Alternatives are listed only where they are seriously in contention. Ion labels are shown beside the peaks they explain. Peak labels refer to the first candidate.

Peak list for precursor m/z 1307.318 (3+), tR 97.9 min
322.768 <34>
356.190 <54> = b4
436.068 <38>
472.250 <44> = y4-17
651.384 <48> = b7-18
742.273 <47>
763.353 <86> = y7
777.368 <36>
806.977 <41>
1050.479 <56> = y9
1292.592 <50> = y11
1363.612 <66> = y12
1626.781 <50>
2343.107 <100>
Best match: AGQVVTIWAAGAGATHSPPTDLVWK[Acetyl]AQNTWGC[Carbamidomethyl]GNSLR (0.60)

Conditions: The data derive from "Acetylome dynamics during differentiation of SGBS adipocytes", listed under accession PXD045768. In terms of species, the sample is from Homo sapiens. Sample details: strain: SGBS; material: differentiating adipocytes (cells); treatment: adipogenic differentiation; extract: acetyl-lysine immunoaffinity enriched peptides. Proteins were cut into peptides with trypsin. The instrument was Q Exactive HF.